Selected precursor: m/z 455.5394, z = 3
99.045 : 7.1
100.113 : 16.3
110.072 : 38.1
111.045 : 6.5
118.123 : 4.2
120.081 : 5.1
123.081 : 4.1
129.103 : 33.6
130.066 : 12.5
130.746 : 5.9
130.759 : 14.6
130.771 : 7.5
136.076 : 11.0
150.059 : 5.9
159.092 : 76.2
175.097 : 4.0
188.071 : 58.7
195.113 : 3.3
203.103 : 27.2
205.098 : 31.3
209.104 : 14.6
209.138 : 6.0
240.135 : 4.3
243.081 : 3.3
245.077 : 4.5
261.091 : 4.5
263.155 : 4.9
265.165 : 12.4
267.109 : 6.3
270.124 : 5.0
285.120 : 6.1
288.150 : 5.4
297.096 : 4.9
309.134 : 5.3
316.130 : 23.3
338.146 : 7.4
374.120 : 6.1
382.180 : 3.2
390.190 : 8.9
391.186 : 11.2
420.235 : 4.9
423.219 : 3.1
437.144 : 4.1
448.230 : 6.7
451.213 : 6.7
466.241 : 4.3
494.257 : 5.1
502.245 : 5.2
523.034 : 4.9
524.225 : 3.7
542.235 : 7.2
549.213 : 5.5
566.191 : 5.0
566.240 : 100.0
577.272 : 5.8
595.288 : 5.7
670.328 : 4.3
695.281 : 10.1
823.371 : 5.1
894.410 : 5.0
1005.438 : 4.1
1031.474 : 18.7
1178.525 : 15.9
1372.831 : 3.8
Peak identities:
205.098	y1
542.235	y4
670.328	y5
288.150	b2
451.213	b3
566.240	b4
695.281	b5
823.371	b6
894.410	b7
1031.474	b8
316.130	y2-H2O
524.225	y4-H2O
391.186	y6-H2O²⁺
549.213	b4-NH3
423.219	a3
209.104	AH internal
245.077	DE internal
267.109	HE internal
338.146	AHE internal
466.241	EKAH internal
110.072	Imm-H
136.076	Imm-Y
159.092	Imm-W
Assignment: RMYDEKAHEW (near certain, 99%)
Chemical formula: C60H85N17O18S
Calculated mass: 1363.5979 Da
Mass error: -1.1 ppm
Intensity explained: 53%
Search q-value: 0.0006
Species: Homo sapiens

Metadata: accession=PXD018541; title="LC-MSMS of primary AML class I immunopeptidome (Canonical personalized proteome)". The origin of the sample is Homo sapiens. Conditions of this sample: material: leukemic blasts; clinical group: acute myeloid leukemia; extract: MHC class I peptides. The peptides were not produced by a protease digestion step. The peptides were measured on Q Exactive HF.